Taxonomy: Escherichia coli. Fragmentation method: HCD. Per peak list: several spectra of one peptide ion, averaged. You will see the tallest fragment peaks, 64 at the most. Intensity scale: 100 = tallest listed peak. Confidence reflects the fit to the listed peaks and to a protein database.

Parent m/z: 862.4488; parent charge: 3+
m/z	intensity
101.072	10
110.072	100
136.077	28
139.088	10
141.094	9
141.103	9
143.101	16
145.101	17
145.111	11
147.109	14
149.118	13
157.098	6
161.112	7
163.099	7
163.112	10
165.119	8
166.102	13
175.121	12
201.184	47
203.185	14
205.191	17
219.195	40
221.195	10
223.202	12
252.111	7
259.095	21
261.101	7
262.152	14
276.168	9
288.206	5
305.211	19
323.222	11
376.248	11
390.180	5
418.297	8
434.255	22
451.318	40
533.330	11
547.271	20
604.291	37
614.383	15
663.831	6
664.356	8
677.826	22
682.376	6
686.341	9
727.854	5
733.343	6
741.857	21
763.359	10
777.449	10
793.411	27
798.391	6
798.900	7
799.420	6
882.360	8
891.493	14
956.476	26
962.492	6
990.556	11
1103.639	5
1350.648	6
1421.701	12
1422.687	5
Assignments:
| m/z | ion |
|---|---|
| 101.07 | immonium Q |
| 110.07 | immonium H |
| 136.08 | immonium Y |
| 252.11 | internal HN |
| 305.21 | tag ion |
| 390.18 | internal NFQ |
| 434.26 | b1 |
| 451.32 | y1 |
| 533.33 | b2 |
| 547.27 | b6^2+ |
| 604.29 | b7^2+ |
| 614.38 | y2 |
| 664.36 | b3 |
| 677.83 | b8^2+ |
| 733.34 | b9-NH3^2+ |
| 741.86 | b9^2+ |
| 777.45 | y3 |
| 793.41 | b4 |
| 798.39 | b10^2+ |
| 798.90 | b10^2+ isotope |
| 891.49 | y4 |
| 956.48 | b5 |
| 990.56 | y5 |
| 1103.64 | y6 |
Peptide candidates: {"(+304.21)-EVMEYHNFQLVNYYK(+304.21)": "very strong, 99%"}
Monoisotopic mass: 2584.3246 Da
Matched intensity: 50%
Bonds covered: 14 of 14
Source protein: Adenylosuccinate synthetase (purA, P0A7D4)
Residues: 164-178
Order not fixed by the main ion series: none